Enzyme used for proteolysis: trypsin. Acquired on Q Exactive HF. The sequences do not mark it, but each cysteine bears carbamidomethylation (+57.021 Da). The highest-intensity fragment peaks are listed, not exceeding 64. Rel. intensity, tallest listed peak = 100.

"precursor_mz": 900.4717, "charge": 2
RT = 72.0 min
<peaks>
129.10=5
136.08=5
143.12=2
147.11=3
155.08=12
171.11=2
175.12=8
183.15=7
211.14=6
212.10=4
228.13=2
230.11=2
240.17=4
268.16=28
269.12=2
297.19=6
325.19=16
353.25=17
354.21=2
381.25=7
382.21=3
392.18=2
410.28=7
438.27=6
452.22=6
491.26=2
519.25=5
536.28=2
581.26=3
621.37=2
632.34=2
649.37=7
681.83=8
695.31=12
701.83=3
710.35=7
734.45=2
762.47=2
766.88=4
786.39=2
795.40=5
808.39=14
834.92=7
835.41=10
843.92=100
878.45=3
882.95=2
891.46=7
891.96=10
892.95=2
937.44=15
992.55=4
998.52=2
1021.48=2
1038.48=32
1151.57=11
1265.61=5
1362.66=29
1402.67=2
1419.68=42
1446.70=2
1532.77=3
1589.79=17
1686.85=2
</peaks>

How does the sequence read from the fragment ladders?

Precursor m/z 900.4717, charge 2+, neutral mass 1798.929 Da.

y ions: C-terminus first, starting mass water plus a proton (19.018):
y1 175.12: +156.10 = R
y3 452.22: +277.10 = tentatively N + Y, order unknown
y4 581.26: +129.04 = E
y5 695.31: +114.05 = N
y6 808.39: +113.08 = L/I
y7 937.44: +129.05 = E
y8 1038.48: +101.04 = T
y9 1151.57: +113.09 = L/I
y10 1265.61: +114.04 = N
y11 1362.66: +97.05 = P
y12 1419.68: +57.02 = G
y13 1532.77: +113.09 = L/I
y14 1589.79: +57.02 = G
y15 1686.85: +97.06 = P
Going from the last y ion to the whole peptide (MH+): 113.09 = L/I

The b ions, taken from the N-terminus, build up from a proton (1.007):
b2 211.14: +210.13 = tentatively L/I + P, order unknown
b3 268.16: +57.02 = G
b4 381.25: +113.09 = L/I
b5 438.27: +57.02 = G
b7 649.37: +211.10 = tentatively N + P, order unknown
b? 992.55: +343.18 = a stretch of undetermined residues

Reading, N- to C-terminus: LPGLGPNLTELNE<gap 277.10>R (unresolved stretches are given as masses). L = Leu or Ile.

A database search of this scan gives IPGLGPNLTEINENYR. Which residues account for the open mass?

Gap 277.10 -> NY (277.106)
Its calculated mass is 1798.921 Da, and the precursor gives 1798.929.

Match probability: 99%
Fragment matches:
  136.08 immonium Y
  143.12 internal-GL-CO
  155.08 internal-PG
  171.11 internal-GL
  175.12 y1
  183.15 a2
  211.14 b2
  212.10 internal-PN
  228.13 internal-NL
  240.17 a3
  268.16 b3
  269.12 internal-GPN
  325.19 internal-PNL
  353.25 a4
  381.25 b4
  382.21 internal-LGPN
  410.28 a5
  438.27 b5
  452.22 y3
  536.28 internal-PGLGPN
  581.26 y4
  621.37 a7
  632.34 b7-NH3
  649.37 b7
  681.83 y11(2+)
  695.31 y5
  701.83 y12-NH3(2+)
  710.35 y12(2+)
  766.88 y13(2+)
  786.39 y14-H2O(2+)
  795.40 y14(2+)
  808.39 y6
  834.92 y15-H2O(2+)
  835.41 y15-NH3(2+)
  843.92 y15(2+)
  891.46 precursor-H2O(2+)
  891.96 precursor-NH3(2+)
  937.44 y7
  992.55 b10
  1038.48 y8
  1151.57 y9
  1265.61 y10
  1362.66 y11
  1402.67 y12-NH3
  1419.68 y12
  1532.77 y13
  1589.79 y14
  1686.85 y15